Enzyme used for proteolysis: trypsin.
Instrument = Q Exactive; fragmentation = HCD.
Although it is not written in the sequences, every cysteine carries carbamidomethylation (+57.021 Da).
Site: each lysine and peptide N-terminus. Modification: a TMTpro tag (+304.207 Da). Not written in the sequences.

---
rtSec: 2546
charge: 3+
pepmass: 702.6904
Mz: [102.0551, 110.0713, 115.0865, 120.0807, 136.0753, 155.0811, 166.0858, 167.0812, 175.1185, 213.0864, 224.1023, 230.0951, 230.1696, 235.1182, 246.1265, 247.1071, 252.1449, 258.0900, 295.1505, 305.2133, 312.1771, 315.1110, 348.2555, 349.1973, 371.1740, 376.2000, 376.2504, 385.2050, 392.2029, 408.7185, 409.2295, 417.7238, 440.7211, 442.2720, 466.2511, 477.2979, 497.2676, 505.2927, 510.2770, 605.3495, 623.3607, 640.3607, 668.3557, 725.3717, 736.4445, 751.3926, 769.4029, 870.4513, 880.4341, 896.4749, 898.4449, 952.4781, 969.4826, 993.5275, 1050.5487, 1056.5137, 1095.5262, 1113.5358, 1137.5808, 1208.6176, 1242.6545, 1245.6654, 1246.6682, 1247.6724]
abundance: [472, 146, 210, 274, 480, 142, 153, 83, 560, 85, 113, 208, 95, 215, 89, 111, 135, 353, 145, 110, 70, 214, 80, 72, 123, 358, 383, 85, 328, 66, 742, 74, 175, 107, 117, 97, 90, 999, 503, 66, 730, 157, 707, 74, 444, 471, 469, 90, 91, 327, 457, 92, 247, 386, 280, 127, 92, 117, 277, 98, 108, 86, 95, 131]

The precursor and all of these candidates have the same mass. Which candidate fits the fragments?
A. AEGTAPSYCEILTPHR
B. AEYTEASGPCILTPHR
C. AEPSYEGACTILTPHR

Answer: B

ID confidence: 0.99
Assigned peaks:
mz,ion
505.2927,b2
409.2295,y3
623.3607,y5
668.3557,b3
175.1185,y1
510.2770,y4
136.0753,imm Y
102.0551,imm E
751.3926,b4-18
769.4029,b4
898.4449,b5
736.4445,y6
993.5275,y8
376.2504,b1
258.0900,int. PC
392.2029,y3-17
896.4749,y7
1050.5487,y9
1137.5808,y10
969.4826,b6
235.1182,int. PH
315.1110,int. GPC
230.0951,int. PC-28
640.3607,a3
110.0713,imm H
295.1505,y2-17
155.0811,int. GP
1056.5137,b7
371.1740,int. PCI
1113.5358,b8
305.2133,cleaved tag
1208.6176,y11
477.2979,a2
1095.5262,b8-18
880.4341,b5-18
870.4513,a5
497.2676,y8^2+
348.2555,a1
312.1771,y2
605.3495,y5-18